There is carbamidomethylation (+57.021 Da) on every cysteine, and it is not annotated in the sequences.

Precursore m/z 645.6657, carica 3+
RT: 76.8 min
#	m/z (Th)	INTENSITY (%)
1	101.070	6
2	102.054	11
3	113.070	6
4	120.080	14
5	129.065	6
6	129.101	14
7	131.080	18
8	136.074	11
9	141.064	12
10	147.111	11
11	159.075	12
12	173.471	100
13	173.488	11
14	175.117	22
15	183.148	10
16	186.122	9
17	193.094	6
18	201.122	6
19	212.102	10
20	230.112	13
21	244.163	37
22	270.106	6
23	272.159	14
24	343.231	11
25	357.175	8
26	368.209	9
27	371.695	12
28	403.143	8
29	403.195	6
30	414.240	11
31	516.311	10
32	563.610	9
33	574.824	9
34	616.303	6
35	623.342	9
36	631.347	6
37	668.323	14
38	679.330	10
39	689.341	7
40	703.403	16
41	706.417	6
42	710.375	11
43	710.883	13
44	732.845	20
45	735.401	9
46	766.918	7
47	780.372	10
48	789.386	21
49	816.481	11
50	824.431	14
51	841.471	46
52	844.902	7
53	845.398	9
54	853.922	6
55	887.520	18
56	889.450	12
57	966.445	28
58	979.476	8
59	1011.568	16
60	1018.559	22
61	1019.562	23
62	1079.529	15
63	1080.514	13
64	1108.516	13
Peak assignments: 175.12 (y1 +R), 516.31 (y4 +LLD), 841.47 (y7 +PLD), 1011.57 (y9 +GI), 574.82 (y10++ +H), 623.34 (y11++ +P), 710.38 (y13++ +SS), 766.92 (y14++ +I), 824.43 (y15++ +D), 159.08 (b2 +GT), 403.14 (b4 +ED), 141.06 (b2-H2O), 270.11 (b3-H2O), 131.08 (a2), 102.05 (imm(E))
Leading candidate: GTEDISSPHGIPLDLLDR
Assignment confidence: 99%
Chemical formula: C83H135N23O30
Cleavages seen: 10 of 17
Protein: RuvB-like helicase (ROHU_013238, A0A498L6Q9)
Protein positions: 340-357
Species: Labeo rohita
Order not fixed by the main ion series: G1-T2, G10-I11, P12-D14, L15-D17

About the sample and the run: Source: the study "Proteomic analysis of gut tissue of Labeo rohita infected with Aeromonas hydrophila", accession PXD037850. Sample source (organism): Labeo rohita. Conditions of this sample: material: intestine tissue; treatment: vehicle (PBS injection); time: 48 hours post infection. The protease used was trypsin. The instrument in this experiment was Orbitrap Fusion; ions were fragmented by HCD.